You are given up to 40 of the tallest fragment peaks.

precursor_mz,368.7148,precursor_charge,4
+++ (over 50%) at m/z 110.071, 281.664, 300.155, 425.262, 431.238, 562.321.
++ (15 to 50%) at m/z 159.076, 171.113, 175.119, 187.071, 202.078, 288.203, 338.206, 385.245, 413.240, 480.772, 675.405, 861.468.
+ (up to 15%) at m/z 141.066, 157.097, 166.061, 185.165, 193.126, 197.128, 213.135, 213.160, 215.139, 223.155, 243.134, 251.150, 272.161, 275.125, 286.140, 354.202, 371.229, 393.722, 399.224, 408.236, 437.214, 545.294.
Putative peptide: IGEIVVGEIHHIR
P(correct): 0.99
Modified residues: none
Molecular formula: C66H110N20O18
Error: -0.4 ppm
Bonds covered: 10 of 12
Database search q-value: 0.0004
Precursor neutral mass: 1470.830 Da
What each peak is: 110.071: imm. H; 157.097: internal VG; 159.076: internal GE-28; 171.113: b2; 175.119: y1; 185.165: internal IV-28; 187.071: internal GE; 213.135: y3^2; 213.160: internal IV; 215.139: internal EI-28; 223.155: internal IH-28; 243.134: internal EI; 251.150: internal IH; 272.161: a3; 275.125: internal HH; 281.664: y4^2; 286.140: internal VGE; 288.203: y2; 300.155: b3; 338.206: y5^2; 385.245: a4; 393.722: y6-18^2; 399.224: internal GEIV; 408.236: y3-17; 413.240: b4; 425.262: y3; 431.238: y7^2; 437.214: internal GEIH; 480.772: y8^2; 545.294: y4-17; 562.321: y4; 675.405: y5; 861.468: y7

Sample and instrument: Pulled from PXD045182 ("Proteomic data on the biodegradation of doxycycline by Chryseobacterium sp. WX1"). Source organism: Chryseobacterium sp. P567. Conditions of this sample: strain: WX1; material: cells; time: 24 h; medium: doxycycline degradation medium. The protease here was trypsin. Spectra from Orbitrap Exploris 480, fragmentation method HCD.